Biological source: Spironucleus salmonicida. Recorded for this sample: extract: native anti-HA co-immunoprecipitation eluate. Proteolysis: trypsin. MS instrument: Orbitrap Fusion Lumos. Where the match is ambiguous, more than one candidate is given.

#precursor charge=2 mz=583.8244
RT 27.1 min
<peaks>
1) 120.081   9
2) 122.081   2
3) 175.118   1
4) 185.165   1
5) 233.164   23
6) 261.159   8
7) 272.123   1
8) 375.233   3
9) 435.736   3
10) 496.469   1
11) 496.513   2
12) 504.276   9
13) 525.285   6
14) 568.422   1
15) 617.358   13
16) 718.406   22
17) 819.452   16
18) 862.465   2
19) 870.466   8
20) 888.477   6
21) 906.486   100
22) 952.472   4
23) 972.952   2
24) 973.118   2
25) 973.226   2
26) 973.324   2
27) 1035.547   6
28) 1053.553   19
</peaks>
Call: IFSTTIESLR
Certainty: 99%
Runners-up: nothing close
Modifications: none | Formula: C52H87N13O17 | Mass error: -0.0 ppm | Explained intensity: 85% | Bonds covered: 8 of 9 | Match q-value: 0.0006 | Neutral mass: 1165.634 Da | Residues the ladder does not order: S8-L9
Explained peaks: 120.081 -> Imm-F | 175.118 -> y1 | 233.164 -> a2 | 261.159 -> b2 | 375.233 -> y3 | 504.276 -> y4 | 617.358 -> y5 | 718.406 -> y6 | 819.452 -> y7 | 888.477 -> y8-H2O | 906.486 -> y8 | 1035.547 -> y9-H2O | 1053.553 -> y9